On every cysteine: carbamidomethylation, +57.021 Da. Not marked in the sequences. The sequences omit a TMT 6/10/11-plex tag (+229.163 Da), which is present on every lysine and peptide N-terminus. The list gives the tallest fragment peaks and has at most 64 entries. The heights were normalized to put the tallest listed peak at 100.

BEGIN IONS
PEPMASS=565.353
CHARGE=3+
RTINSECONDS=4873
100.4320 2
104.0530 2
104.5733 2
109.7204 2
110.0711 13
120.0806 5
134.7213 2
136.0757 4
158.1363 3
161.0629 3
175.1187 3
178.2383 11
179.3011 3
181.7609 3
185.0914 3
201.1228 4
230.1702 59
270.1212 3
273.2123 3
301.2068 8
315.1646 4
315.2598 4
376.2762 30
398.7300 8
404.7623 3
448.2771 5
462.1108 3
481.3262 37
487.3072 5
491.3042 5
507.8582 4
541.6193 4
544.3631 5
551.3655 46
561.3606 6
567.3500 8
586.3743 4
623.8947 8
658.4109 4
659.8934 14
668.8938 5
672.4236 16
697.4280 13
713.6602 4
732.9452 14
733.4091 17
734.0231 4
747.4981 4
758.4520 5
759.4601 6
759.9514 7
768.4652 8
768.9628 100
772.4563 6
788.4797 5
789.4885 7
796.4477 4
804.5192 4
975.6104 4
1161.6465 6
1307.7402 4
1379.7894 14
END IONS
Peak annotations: 376.28 = y1; 491.30 = y2; 481.33 = y4²⁺; 567.35 = y6²⁺; 623.89 = y7²⁺; 697.43 = y8²⁺; 301.21 = b1; 448.28 = b2; 561.36 = b3; 733.41 = b5; 659.89 = b8²⁺; 273.21 = a1; 586.37 = internal DIK; 120.08 = immonium F; 230.17 = whole tag
Top hit: AFIGDIKDK
Chance of being right: 0.99
Mods: only the fixed ones
Monoisotopic mass: 1693.0383 Da
Residues the ladder does not order: G4-D5, I6-K7

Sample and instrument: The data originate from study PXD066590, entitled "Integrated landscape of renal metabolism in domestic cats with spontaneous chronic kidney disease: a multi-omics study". Species: Felis catus. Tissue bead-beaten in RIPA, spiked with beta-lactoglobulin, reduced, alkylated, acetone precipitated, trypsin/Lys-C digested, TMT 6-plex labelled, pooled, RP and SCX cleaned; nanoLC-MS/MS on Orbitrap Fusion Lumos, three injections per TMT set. Experimental condition: material: kidney medulla. Digested with trypsin. The instrument used was Orbitrap Fusion Lumos.